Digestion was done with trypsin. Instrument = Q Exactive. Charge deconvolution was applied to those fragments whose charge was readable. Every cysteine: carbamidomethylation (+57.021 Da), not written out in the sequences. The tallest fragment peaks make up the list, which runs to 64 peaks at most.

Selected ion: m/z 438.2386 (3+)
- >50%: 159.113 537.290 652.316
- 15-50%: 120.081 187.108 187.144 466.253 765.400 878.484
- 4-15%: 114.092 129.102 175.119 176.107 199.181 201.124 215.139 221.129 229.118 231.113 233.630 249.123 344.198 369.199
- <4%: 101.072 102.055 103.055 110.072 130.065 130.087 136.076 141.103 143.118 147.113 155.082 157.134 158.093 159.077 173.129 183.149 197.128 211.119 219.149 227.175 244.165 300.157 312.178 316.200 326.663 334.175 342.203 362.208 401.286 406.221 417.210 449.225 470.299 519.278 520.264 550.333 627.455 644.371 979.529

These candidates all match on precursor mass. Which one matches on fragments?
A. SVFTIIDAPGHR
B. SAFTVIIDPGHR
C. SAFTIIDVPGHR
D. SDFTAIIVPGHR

Option: A; peptide: SVFTIIDAPGHR. Totals of matched b and y ions: 13 for A, 6 for B, 6 for C and 5 for D.

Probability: 99%
Annotation: 110.072 [imm(H)], 120.081 [imm(F)], 155.082 [int(PG)], 158.093 [y(1)-NH3], 159.113 [a(2)], 175.119 [y(1)], 187.108 [b(2)], 187.144 [int(TI-CO)], 197.128 [int(TI-H2O)], 199.181 [int(II-CO)], 201.124 [int(ID-CO)], 215.139 [int(TI)], 221.129 [int(FT-CO)], 227.175 [int(II)], 229.118 [int(ID)], 231.113 [int(FT-H2O)], 233.630 [y(4)++], 249.123 [int(FT)], 300.157 [int(IDA)], 312.178 [y(2)], 326.663 [y(6)++], 334.175 [b(3)], 342.203 [int(IID)], 344.198 [int(FTI-H2O)], 362.208 [int(FTI)], 369.199 [y(3)], 417.210 [b(4)-H2O], 449.225 [y(4)-NH3], 466.253 [y(4)], 520.264 [y(5)-NH3], 537.290 [y(5)], 652.316 [y(6)], 765.400 [y(7)], 878.484 [y(8)], 979.529 [y(9)]